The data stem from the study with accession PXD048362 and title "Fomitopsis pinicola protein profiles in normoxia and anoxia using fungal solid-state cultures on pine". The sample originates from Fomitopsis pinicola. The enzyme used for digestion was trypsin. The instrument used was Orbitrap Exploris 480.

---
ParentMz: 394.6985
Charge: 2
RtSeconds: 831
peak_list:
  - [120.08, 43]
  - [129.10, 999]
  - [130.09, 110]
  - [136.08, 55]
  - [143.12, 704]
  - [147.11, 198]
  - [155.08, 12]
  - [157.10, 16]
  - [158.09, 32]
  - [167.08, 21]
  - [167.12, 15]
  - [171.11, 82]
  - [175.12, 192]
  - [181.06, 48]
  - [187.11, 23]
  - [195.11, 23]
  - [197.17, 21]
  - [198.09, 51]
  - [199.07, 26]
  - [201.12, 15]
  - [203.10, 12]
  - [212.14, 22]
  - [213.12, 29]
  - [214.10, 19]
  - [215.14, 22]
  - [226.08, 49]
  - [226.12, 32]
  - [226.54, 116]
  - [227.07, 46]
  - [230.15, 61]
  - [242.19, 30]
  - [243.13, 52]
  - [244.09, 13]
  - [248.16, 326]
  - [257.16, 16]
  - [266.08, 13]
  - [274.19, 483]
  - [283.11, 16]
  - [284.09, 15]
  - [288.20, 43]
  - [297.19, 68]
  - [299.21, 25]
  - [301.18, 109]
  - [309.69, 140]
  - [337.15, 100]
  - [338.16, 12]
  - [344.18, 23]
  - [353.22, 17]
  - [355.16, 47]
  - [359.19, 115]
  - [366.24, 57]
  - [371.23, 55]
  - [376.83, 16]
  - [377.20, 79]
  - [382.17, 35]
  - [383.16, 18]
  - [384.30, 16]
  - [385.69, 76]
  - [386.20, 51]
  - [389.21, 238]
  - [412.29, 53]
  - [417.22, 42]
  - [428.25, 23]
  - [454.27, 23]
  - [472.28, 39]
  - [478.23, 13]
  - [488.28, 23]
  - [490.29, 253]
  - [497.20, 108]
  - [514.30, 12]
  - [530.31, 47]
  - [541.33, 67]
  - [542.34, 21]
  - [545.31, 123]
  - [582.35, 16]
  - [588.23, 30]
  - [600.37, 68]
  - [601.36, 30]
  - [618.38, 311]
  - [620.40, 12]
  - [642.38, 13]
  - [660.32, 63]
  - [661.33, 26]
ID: QDGVDVR
Certainty: almost certain
PTMs: none; Formula: C31H53N11O13; Monoisotopic mass: 787.3824 Da; Error: +0.0 ppm; Intensity explained: 22%; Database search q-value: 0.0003; Order taken from the database: Q1-D2
Explained peaks: 274.19 y2, 389.21 y3, 175.12 y1, 545.31 y5, 497.20 b5-H2O, 385.69 precursor-H2O^2, 226.08 b2-H2O, 227.07 b2-NH3, 382.17 b4-H2O, 158.09 y1-NH3, 488.28 y4, 383.16 b4-NH3, 257.16 y2-NH3, 283.11 b3-H2O, 284.09 b3-NH3, 244.09 b2